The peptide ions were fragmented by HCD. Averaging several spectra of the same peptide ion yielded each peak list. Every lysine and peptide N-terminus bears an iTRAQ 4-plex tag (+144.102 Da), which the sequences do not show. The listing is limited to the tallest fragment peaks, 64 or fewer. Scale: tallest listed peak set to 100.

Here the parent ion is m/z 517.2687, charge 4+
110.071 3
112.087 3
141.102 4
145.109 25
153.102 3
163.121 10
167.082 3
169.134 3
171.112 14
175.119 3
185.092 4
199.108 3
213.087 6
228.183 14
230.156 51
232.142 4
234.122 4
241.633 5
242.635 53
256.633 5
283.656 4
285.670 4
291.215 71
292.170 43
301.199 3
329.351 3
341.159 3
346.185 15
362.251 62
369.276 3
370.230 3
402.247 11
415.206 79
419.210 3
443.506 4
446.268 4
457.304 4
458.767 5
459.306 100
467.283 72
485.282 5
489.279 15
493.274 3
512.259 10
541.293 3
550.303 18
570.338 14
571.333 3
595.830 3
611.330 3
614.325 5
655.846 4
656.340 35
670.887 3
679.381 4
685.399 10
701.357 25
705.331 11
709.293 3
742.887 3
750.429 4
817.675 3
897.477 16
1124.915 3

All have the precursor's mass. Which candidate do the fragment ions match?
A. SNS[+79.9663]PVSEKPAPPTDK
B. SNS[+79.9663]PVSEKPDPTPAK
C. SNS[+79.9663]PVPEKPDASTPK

Chosen: B (SNS[+79.9663]PVSEKPDPTPAK). A count of matched b and y ions gives 6 for A, 8 for B and 5 for C.

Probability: 99%
Peak assignments:
m/z 145.109: tag ion
m/z 171.112: internal-PT-CO
m/z 185.092: internal-PD-CO
m/z 199.108: internal-PT
m/z 213.087: internal-PD
m/z 230.156: y3 2+
m/z 232.142: b1
m/z 291.215: y1
m/z 346.185: b2
m/z 362.251: y2
m/z 402.247: internal-EK
m/z 415.206: b3-H3PO4
m/z 459.306: y3
m/z 485.282: internal-KPD
m/z 489.279: internal-SEK
m/z 512.259: b4-H3PO4
m/z 550.303: b8-H3PO4 2+
m/z 611.330: b5-H3PO4
m/z 614.325: internal-EKPD
m/z 656.340: b10-H3PO4 2+
m/z 679.381: y10 2+
m/z 685.399: internal-PVSEK
m/z 705.331: b10 2+